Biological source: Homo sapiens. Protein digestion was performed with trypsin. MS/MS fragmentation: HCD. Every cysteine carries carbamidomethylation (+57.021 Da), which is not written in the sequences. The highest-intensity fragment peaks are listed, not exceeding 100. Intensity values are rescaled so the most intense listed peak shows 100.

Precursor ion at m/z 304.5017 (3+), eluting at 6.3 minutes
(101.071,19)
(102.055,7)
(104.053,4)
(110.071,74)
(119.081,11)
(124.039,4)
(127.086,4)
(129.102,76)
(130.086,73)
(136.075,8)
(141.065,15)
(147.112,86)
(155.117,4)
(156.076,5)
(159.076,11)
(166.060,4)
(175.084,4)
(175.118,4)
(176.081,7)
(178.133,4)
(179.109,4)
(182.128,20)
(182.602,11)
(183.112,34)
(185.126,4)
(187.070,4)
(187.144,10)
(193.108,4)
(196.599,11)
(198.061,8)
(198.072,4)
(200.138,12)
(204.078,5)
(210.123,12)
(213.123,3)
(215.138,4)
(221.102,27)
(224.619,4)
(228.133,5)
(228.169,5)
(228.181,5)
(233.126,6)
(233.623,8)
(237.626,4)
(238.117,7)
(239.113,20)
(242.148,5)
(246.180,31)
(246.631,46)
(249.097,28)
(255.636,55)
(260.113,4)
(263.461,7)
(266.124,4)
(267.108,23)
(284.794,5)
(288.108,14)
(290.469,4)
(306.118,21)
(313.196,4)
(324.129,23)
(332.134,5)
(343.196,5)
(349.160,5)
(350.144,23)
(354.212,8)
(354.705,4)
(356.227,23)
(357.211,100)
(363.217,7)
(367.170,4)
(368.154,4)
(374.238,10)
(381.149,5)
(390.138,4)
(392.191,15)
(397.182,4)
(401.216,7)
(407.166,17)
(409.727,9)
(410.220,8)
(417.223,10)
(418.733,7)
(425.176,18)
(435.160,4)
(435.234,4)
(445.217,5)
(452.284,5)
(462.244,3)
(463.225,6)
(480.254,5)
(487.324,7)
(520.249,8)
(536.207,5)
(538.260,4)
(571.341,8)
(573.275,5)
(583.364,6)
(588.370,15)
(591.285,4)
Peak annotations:
mz,ion
147.112,y1+ +K
246.180,y2+ +V
374.238,y3+ +Q
487.324,y4+ +L
588.370,y5+ +T
363.217,y6++ +H
187.070,b2+ +GE
324.129,b3+ +H
425.176,b4+ +T
538.260,b5+ +L
129.102,y1-H2O+
130.086,y1-NH3+
228.169,y2-H2O+
356.227,y3-H2O+
357.211,y3-NH3+
179.109,y3-NH3++
571.341,y5-NH3+
354.212,y6-H2O++
354.705,y6-NH3++
418.733,y7-H2O++
306.118,b3-H2O+
407.166,b4-H2O+
520.249,b5-H2O+
159.076,a2+
397.182,a4+
187.144,internal-TL-CO
200.138,internal-QV-CO
215.138,internal-TL
221.102,internal-HT-H2O
228.133,internal-QV
239.113,internal-HT
242.148,internal-LQ
249.097,internal-EH-H2O
267.108,internal-EH
343.196,internal-TLQ
350.144,internal-EHT-H2O
368.154,internal-EHT
480.254,internal-HTLQ
101.071,Imm-Q
102.055,Imm-E
110.071,Imm-H
Top hit: GEHTLQVK, probability 0.99
Modified residues: none
Theoretical neutral mass: 910.4872 Da
Precursor error: -4.3 ppm
Matched intensity: 63%
Bonds covered: 6 of 7
Neutral mass: 910.483 Da
Residues the ladder does not order: G1-E2